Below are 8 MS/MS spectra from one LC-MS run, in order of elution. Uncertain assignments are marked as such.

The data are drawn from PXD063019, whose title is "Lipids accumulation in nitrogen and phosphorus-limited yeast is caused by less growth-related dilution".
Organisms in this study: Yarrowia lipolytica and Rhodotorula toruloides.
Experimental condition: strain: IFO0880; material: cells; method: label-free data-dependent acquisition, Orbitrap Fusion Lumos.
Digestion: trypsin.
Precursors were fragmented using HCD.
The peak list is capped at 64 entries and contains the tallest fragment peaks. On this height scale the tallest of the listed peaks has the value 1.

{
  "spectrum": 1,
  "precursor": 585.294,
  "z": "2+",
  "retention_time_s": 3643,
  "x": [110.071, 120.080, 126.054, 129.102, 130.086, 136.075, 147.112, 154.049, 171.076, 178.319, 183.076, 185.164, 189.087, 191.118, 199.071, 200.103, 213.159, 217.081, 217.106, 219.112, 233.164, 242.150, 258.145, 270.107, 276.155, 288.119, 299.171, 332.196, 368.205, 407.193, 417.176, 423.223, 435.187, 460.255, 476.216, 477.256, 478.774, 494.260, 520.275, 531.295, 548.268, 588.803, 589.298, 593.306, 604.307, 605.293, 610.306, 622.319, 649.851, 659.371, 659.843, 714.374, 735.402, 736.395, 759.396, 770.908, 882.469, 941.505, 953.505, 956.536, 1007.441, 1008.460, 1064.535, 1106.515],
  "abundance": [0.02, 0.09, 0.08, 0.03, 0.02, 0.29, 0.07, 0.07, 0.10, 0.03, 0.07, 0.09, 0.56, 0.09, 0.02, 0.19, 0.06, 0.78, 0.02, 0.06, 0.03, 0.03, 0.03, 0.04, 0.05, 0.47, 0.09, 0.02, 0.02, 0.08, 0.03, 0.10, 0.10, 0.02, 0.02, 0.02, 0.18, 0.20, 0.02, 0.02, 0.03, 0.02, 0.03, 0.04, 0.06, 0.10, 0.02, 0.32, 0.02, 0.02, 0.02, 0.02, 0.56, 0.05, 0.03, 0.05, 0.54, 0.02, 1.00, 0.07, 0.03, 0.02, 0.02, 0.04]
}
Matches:
- SEAFIQAFEK (0.99)
Marked peaks: 953.505 [y8]; 217.081 [b2]; 735.402 [y6]; 189.087 [a2]; 882.469 [y7]; 288.119 [b3]; 622.319 [y5]; 494.260 [y4]; 200.103 [int. QA]; 423.223 [y3]; 605.293 [y5-NH3]; 435.187 [b4]; 191.118 [int. AF-CO]; 120.080 [imm(F)]; 407.193 [a4]; 147.112 [y1]; 219.112 [int. AF]; 604.307 [y5-H2O]; 276.155 [y2]; 270.107 [b3-H2O]; 242.150 [int. IQ]; 548.268 [b5]; 417.176 [b4-H2O]; 129.102 [y1-H2O]; 258.145 [y2-H2O]; 477.256 [y8++]; 368.205 [y6++]; 199.071 [b2-H2O]; 130.086 [y1-NH3]; 476.216 [int. QAFE]; 332.196 [int. AFI]; 520.275 [a5]; 460.255 [int. AFIQ]; 1064.535 [y9-H2O]

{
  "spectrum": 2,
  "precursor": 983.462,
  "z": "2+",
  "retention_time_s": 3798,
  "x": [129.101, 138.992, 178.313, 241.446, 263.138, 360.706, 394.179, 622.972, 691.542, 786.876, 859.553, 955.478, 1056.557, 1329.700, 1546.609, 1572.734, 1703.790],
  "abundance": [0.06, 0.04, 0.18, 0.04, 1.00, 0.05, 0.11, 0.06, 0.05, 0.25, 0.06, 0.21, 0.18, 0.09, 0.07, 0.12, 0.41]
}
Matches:
- KPSGLGQSSTLGSENEMPF (0.60)
- something unlisted (0.40)
Marked peaks: 263.138 [y2]; 1703.790 [b17]; 786.876 [b16++]; 1056.557 [b11]; 1572.734 [b16]; 394.179 [y3]

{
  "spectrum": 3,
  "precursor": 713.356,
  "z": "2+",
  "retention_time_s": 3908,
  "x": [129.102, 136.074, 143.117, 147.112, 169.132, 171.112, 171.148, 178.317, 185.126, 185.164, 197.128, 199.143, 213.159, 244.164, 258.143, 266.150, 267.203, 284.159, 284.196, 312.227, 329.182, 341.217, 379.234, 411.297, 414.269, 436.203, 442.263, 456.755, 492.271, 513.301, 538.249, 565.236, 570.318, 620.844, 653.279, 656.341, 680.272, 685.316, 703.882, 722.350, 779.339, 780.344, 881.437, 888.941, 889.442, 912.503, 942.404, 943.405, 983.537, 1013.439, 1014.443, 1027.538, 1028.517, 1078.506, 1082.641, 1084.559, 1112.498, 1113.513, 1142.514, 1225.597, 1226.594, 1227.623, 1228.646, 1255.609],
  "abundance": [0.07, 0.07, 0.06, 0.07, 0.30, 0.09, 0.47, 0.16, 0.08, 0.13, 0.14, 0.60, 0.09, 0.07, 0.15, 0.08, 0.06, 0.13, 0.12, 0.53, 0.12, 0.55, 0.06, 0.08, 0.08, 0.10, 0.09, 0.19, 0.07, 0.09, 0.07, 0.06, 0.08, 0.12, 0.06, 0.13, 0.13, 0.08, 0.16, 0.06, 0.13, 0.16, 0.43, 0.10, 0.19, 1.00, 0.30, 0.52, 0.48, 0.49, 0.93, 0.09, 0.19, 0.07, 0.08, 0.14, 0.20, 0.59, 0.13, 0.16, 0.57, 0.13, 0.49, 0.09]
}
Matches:
- VAINM(ox)PVFFDEK (0.90)
Marked peaks: 881.437 [y7]; 258.143 [y2-H2O]; 1142.514 [y9]; 284.196 [b3]; 171.112 [b2]; 685.316 [y5]; 147.112 [y1]; 129.102 [y1-H2O]; 538.249 [y4]; 143.117 [a2]
Likely also present: VVLVAYVDESDSK [z=2] - 199.143 [b2]; 312.227 [b3]; 411.297 [b4]; 436.203 [y4]; 680.272 [y6]; 779.339 [y7]; 942.404 [y8]; 1013.439 [y9]; 1225.597 [y11]

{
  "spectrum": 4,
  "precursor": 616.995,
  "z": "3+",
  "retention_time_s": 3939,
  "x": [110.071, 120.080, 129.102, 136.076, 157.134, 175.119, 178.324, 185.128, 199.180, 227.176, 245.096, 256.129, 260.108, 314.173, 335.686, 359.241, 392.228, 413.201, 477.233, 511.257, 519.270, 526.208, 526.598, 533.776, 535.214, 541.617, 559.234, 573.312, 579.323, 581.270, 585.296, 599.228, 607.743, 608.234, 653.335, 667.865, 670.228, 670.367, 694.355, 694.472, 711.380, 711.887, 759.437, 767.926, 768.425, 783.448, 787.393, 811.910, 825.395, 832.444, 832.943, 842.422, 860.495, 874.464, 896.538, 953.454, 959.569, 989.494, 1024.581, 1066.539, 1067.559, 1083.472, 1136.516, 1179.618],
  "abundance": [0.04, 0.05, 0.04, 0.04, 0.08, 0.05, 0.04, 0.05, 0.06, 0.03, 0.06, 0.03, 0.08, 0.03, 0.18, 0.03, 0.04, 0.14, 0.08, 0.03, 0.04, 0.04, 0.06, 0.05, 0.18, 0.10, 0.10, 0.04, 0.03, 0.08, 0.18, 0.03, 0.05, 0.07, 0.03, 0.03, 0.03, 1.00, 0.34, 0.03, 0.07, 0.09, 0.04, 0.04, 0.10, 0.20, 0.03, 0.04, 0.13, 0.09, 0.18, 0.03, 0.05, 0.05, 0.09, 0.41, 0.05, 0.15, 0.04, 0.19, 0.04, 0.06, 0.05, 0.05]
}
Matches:
- HVESGALMQIIPGNNIR (0.99)
Marked peaks: 670.367 [y6]; 953.454 [b9]; 694.355 [b7]; 783.448 [y7]; 1066.539 [b10]; 335.686 [y6++]; 413.201 [b8++]; 825.395 [b8]; 896.538 [y8]; 157.134 [int. AL-CO]; 260.108 [int. MQ]; 581.270 [b6]; 477.233 [b9++]; 199.180 [int. II-CO]; 1179.618 [b11]; 533.776 [b10++]; 185.128 [int. AL]; 175.119 [y1]; 573.312 [y5]; 392.228 [y7++]; 110.071 [imm(H)]; 227.176 [int. II]; 653.335 [y6-NH3]

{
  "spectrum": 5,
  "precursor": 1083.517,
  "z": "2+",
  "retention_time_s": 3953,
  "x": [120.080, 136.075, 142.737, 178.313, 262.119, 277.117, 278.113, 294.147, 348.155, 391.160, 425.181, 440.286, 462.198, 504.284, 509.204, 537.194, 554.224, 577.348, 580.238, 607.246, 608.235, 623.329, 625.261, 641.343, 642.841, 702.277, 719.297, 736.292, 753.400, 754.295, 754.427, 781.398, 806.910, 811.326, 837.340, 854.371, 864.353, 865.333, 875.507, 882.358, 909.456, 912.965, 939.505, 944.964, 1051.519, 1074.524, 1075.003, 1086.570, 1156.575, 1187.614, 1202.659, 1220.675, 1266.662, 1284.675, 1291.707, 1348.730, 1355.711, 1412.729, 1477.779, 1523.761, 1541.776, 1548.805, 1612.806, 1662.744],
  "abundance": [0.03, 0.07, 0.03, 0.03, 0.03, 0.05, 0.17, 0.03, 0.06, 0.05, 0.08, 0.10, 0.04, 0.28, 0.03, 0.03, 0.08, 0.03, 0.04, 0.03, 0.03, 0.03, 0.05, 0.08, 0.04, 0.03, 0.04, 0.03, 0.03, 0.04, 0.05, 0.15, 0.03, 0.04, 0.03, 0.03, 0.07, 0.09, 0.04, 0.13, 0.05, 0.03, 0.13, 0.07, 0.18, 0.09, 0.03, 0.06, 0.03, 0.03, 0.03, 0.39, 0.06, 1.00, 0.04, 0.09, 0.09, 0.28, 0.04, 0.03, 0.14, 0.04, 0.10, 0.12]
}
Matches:
- YNFEAEGAPTFGGALHPLM(ox)K (0.99)
Marked peaks: 1284.675 [y12]; 1220.675 [y12-CH4SO]; 504.284 [y4]; 1412.729 [y14]; 1051.519 [parent-CH4SO++]; 278.113 [b2]; 1541.776 [y15]; 882.358 [b8]; 939.505 [y9]; 1662.744 [b16]; 1612.806 [y16]; 440.286 [y4-CH4SO]; 865.333 [b8-NH3]; 1355.711 [y13]; 1348.730 [y14-CH4SO]; 425.181 [b3]; 554.224 [b4]; 641.343 [y5]; 864.353 [b8-H2O]; 944.964 [y18++]; 136.075 [imm(Y)]; 1086.570 [y10]; 1266.662 [y12-H2O]; 348.155 [int. FEA]; 391.160 [int. NFE]; 277.117 [y2-NH3]; 625.261 [b5]; 754.427 [y6]; 642.841 [y12++]; 1477.779 [y15-CH4SO]; 811.326 [b7]; 1291.707 [y13-CH4SO]; 875.507 [y9-CH4SO]; 462.198 [int. NFEA]; 754.295 [b6]; 1548.805 [y16-CH4SO]; 806.910 [y16++]; 262.119 [int. NF]; 608.235 [b5-NH3]; 1187.614 [y11]; 1075.003 [parent-NH3++]; 294.147 [y2]; 537.194 [b4-NH3]; 854.371 [a8]; 736.292 [b6-H2O]; 120.080 [imm(F)]; 607.246 [b5-H2O]; 912.965 [y18-CH4SO++]; 577.348 [y5-CH4SO]; 1523.761 [y15-H2O]

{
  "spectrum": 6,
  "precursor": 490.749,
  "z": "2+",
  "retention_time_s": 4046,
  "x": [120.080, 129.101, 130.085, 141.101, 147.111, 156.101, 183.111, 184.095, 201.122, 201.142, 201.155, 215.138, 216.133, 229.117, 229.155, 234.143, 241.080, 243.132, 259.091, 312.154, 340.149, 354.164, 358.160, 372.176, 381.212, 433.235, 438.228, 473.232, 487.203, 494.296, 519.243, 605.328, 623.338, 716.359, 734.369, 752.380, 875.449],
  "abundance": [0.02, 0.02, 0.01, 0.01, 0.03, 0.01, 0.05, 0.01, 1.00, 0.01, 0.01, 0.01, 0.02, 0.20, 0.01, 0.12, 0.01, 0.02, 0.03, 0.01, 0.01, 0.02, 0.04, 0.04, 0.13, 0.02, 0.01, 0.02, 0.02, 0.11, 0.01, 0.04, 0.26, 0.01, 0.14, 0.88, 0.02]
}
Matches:
- DLEELFSK (0.60)
- DLEEIFSK (0.35)
Marked peaks (best match): 201.122 [a2]; 752.380 [y6]; 623.338 [y5]; 229.117 [b2]; 734.369 [y6-H2O]; 381.212 [y3]; 234.143 [y2]; 494.296 [y4]; 372.176 [int. LEE]; 605.328 [y5-H2O]; 358.160 [b3]; 259.091 [int. EE]; 147.111 [y1]; 433.235 [y7++]; 487.203 [b4]; 354.164 [int. LEE-H2O]; 120.080 [imm(F)]; 243.132 [int. LE]; 129.101 [y1-H2O]; 216.133 [y2-H2O]; 215.138 [int. LE-CO]; 340.149 [b3-H2O]; 519.243 [int. EELF]; 241.080 [int. EE-H2O]; 130.085 [y1-NH3]

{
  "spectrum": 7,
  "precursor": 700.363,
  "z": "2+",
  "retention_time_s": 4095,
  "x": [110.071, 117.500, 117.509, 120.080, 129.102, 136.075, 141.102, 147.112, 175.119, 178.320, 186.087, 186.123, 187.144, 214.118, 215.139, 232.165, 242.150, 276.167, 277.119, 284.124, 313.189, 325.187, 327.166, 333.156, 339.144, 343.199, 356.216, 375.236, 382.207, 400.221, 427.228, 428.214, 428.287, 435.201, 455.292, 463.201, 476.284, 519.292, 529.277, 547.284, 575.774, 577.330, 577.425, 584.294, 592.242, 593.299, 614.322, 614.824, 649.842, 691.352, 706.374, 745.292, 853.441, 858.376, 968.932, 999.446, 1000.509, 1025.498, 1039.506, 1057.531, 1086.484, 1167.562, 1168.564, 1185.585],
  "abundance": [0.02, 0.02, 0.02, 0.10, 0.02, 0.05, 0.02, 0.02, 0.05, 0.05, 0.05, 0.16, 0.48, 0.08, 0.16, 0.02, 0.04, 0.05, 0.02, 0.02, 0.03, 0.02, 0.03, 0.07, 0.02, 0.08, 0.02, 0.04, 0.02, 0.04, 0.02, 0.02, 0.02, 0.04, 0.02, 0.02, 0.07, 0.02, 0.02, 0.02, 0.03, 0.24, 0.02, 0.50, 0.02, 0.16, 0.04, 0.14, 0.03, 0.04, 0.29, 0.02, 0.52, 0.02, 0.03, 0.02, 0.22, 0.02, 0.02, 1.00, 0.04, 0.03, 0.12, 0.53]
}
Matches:
- TLQGFFETTVTR (0.99)
Marked peaks: 1057.531 [y9]; 1185.585 [y10]; 853.441 [y7]; 584.294 [y10-H2O++]; 187.144 [a2]; 706.374 [y6]; 577.330 [y5]; 1000.509 [y8]; 215.139 [b2]; 593.299 [y10++]; 1168.564 [y10-NH3]; 120.080 [imm(F)]; 343.199 [b3]; 333.156 [int. QGF]; 476.284 [y4]; 175.119 [y1]; 186.087 [int. QG]; 276.167 [y2]; 242.150 [int. LQ]; 400.221 [b4]; 375.236 [y3]; 691.352 [parent-H2O++]; 649.842 [y11++]; 529.277 [y9++]; 277.119 [int. FE]; 519.292 [a5]; 547.284 [b5]; 1025.498 [b9]; 1039.506 [y9-H2O]; 427.228 [y7++]; 382.207 [b4-H2O]; 325.187 [b3-H2O]

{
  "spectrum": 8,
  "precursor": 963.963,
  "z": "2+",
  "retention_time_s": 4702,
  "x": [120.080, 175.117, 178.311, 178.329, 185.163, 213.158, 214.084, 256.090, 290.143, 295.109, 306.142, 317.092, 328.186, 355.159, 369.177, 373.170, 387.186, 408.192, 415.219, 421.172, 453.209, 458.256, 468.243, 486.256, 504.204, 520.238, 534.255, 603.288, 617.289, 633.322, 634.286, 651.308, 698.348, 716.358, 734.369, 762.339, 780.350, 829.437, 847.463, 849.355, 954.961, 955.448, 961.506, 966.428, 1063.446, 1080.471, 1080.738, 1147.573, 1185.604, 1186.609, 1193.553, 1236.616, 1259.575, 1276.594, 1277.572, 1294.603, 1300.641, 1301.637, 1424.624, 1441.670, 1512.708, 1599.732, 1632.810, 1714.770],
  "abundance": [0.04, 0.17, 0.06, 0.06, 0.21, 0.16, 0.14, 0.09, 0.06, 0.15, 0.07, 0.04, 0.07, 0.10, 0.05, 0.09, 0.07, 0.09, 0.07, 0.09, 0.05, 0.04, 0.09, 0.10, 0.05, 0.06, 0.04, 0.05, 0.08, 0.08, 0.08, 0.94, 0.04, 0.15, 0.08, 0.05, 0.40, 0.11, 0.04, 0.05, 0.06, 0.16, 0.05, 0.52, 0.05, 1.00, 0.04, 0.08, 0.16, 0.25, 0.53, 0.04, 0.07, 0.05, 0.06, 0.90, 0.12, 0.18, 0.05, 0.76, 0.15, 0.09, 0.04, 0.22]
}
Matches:
- IVDSAFTLNWEPTYDR (0.99)
Marked peaks: 1080.471 [y8]; 651.308 [y5]; 1294.603 [y10]; 1441.670 [y11]; 1193.553 [y9]; 966.428 [y7]; 780.350 [y6]; 1714.770 [y14]; 185.163 [a2]; 175.117 [y1]; 955.448 [parent-NH3++]; 213.158 [b2]; 1512.708 [y12]; 716.358 [b7-H2O]; 829.437 [b8-H2O]; 486.256 [b5]; 468.243 [b5-H2O]; 373.170 [int. VDSA]; 1599.732 [y13]; 421.172 [int. DSAF]; 1147.573 [b10]; 634.286 [y5-NH3]; 734.369 [b7]; 633.322 [b6]; 306.142 [int. SAF]; 328.186 [b3]; 415.219 [b4]; 1277.572 [y10-NH3]; 290.143 [y2]; 954.961 [parent-H2O++]; 762.339 [y6-H2O]; 453.209 [y3]; 1276.594 [y10-H2O]; 1063.446 [y8-NH3]; 961.506 [b9]; 120.080 [imm(F)]; 458.256 [a5]